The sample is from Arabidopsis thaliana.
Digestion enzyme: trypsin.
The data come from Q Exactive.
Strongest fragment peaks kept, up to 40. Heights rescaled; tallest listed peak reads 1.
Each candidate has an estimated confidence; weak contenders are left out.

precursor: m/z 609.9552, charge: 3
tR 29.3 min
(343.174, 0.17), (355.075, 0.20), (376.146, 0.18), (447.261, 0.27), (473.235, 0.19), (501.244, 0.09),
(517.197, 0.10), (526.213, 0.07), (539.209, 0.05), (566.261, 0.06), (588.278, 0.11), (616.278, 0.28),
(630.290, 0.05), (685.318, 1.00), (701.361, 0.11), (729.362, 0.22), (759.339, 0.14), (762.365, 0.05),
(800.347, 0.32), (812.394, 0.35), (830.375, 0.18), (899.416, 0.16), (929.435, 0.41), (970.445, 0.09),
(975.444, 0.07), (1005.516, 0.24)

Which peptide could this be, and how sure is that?
VTYHDIEAVDPDYYK (99%)

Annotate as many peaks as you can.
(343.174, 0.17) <unassigned>, (355.075, 0.20) <unassigned>, (376.146, 0.18) <unassigned>, (447.261, 0.27) <unassigned>, (473.235, 0.19) <y_3>, (501.244, 0.09) <b_4>,
(517.197, 0.10) <unassigned>, (526.213, 0.07) <unassigned>, (539.209, 0.05) <internal PDYY>, (566.261, 0.06) <unassigned>, (588.278, 0.11) <y_4>, (616.278, 0.28) <b_5>,
(630.290, 0.05) <unassigned>, (685.318, 1.00) <y_5>, (701.361, 0.11) <a_6>, (729.362, 0.22) <b_6>, (759.339, 0.14) <unassigned>, (762.365, 0.05) <unassigned>,
(800.347, 0.32) <y_6>, (812.394, 0.35) <unassigned>, (830.375, 0.18) <unassigned>, (899.416, 0.16) <y_7>, (929.435, 0.41) <b_8>, (970.445, 0.09) <y_8>,
(975.444, 0.07) <unassigned>, (1005.516, 0.24) <unassigned>

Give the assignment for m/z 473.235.
That peak, m/z 473.235, is y_3: the last 3 residues (YYK), charge 1+.